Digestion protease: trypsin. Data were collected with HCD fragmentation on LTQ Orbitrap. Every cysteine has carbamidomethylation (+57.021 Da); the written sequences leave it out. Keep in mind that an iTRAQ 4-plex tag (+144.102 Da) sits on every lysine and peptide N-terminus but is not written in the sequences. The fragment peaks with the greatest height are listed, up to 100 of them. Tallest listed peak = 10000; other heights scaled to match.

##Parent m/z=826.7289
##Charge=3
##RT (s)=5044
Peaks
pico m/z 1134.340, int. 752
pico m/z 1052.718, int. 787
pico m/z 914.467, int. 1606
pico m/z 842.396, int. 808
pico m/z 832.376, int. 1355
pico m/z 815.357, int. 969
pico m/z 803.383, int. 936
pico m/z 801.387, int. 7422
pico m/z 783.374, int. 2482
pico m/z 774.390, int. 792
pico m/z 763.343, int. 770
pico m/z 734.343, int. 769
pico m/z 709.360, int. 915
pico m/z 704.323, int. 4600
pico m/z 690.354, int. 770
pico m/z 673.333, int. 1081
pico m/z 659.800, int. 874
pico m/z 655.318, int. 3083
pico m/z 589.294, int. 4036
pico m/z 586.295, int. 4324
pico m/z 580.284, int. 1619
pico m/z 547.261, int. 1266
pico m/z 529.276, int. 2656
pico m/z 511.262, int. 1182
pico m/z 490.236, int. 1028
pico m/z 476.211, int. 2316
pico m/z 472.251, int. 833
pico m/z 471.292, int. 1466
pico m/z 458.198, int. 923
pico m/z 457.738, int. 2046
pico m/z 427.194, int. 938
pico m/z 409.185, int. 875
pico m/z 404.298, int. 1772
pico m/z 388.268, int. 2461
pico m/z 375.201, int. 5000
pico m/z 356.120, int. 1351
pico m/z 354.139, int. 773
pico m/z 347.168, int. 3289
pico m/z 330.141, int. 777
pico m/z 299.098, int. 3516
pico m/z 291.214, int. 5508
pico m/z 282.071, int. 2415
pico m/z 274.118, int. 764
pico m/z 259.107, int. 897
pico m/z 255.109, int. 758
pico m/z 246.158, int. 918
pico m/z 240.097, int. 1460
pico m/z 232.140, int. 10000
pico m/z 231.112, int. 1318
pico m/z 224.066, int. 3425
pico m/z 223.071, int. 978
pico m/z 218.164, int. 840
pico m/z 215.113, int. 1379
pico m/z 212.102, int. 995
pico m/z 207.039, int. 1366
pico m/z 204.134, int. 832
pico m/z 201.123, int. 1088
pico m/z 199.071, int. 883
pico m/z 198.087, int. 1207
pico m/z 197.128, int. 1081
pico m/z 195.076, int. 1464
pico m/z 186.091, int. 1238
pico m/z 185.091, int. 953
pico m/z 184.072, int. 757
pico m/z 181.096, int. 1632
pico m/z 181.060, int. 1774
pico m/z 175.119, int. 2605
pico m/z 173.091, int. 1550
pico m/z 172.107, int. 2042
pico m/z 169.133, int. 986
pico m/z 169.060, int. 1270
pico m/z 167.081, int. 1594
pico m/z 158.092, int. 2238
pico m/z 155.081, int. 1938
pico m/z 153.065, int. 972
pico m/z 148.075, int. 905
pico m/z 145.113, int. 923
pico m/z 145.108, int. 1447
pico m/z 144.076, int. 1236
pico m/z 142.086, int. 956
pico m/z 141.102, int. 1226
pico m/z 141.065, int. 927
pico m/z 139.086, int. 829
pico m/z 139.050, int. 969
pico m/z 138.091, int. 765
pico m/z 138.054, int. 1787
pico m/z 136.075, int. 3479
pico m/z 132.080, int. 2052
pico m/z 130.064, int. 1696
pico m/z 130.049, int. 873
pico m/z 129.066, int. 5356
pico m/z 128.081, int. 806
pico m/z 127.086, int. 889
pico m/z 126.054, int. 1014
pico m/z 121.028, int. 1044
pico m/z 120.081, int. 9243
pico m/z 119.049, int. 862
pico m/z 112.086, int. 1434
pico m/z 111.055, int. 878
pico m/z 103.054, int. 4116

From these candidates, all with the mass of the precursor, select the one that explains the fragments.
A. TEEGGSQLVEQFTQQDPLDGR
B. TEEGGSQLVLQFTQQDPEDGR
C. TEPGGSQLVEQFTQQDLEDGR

Option C: TEPGGSQLVEQFTQQDLEDGR.

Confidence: almost certain
Annotation:
- y2, 232.14
- imm. F, 120.08
- b7, 801.39
- b2, 375.20
- y6, 704.32
- b5, 586.30
- y5, 589.29
- y3, 347.17
- b6-H2O, 655.32
- b4, 529.28
- y1, 175.12
- b7-H2O, 783.37
- y4, 476.21
- y1-NH3, 158.09
- int. PG, 155.08
- b8, 914.47
- tag ion, 145.11
- imm. R-NH3, 112.09
- y2-NH3, 215.11
- y7, 832.38
- b4-H2O, 511.26
- b6, 673.33
- int. PGG, 212.10
- y7-NH3, 815.36
- int. PGGSQ, 427.19
- y4-H2O, 458.20
- b1, 246.16
- int. PG-CO, 127.09
- y11-H2O^2, 659.80
- a1, 218.16
- b3, 472.25
- y3-NH3, 330.14